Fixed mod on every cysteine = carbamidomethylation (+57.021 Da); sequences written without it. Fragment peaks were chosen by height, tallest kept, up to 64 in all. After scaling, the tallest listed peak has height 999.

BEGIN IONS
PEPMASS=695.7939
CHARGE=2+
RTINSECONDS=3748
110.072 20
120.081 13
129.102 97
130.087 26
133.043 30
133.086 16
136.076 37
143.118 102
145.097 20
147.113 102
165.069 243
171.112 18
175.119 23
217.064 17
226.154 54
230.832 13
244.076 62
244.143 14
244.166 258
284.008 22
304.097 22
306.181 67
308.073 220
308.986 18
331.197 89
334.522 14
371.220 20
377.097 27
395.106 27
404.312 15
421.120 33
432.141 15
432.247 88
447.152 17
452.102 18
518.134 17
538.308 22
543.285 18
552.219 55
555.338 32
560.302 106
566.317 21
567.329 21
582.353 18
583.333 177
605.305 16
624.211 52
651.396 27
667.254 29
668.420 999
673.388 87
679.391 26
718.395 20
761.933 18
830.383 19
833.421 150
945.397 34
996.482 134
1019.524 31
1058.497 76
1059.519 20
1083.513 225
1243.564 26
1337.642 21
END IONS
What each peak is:
129.102 y1-18
130.087 y1-17
133.043 imm(C(cam))
136.076 imm(Y)
147.113 y1
226.154 y2-18
244.076 b2-64
244.166 y2
308.073 b2
331.197 y3
377.097 b3-18
395.106 b3
432.247 y4
560.302 y5
673.388 y6
833.421 y7
996.482 y8
1083.513 y9
Leading candidate: M[Oxidation]CSYCLQTSPK - firm, 99%
Modifications: oxidation on M1 | Molecular formula: C56H91N15O20S3 | Calculated monoisotopic mass: 1389.5727 Da | Mass error: +0.4 ppm | Explained intensity: 42% | Bond coverage: 9 of 10 | Source protein: Zinc finger MYM-type protein 4 (ZMYM4, Q5VZL5) | Protein's organism: Homo sapiens | Residues the ladder does not order: M1-C2

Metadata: The specimen is from Homo sapiens. Recorded for this sample: strain: HEK293T; material: cells; method: Q Exactive, data-dependent MS/MS. The protease used was trypsin. The peptide ions were fragmented by HCD.